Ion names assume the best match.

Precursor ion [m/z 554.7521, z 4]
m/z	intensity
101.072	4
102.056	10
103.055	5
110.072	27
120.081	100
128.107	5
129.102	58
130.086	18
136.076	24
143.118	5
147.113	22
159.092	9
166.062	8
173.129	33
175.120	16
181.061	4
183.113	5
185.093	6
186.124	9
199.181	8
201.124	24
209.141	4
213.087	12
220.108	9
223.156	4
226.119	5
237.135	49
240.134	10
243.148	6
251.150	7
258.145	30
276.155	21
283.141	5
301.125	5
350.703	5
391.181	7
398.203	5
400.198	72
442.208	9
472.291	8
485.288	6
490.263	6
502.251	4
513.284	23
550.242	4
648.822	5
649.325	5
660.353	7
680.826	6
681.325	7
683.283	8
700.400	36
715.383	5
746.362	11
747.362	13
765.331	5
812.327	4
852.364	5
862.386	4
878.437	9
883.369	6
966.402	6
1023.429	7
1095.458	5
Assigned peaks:
mz,ion
102.056,imm E
110.072,imm H
120.081,imm F
129.102,y1-H2O
130.086,y1-NH3
136.076,imm Y
147.113,y1
185.093,PD-CO internal
186.124,GK internal
209.141,a2
213.087,PD internal
237.135,b2
258.145,y2-H2O
276.155,y2
391.181,y3
398.203,PDGK internal
400.198,b3
485.288,a4
513.284,b4
550.242,prec-H2O++++
660.353,b5
683.283,y5
812.327,y6
852.364,y14++
883.369,y7
966.402,y8-CH4SO
Peptide matches:
  VHYLFPDGKEM(+15.99)AEEYDEK, probability 0.99
Mods: oxidation on M11 | Error: +0.6 ppm | Cleavages seen: 10 of 17 | Protein match: Protein DPCD (DPCD, Q9BVM2) | Residues: 26-43 | Species: Homo sapiens | Neutral mass: 2214.979 Da | Order taken from the database: V1-H2, P6-M11, E14-Y15

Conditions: The specimen is from Homo sapiens. Sample conditions: material: ejaculated spermatozoa. Enzyme used for proteolysis: trypsin. Tandem mass spectra were obtained by HCD.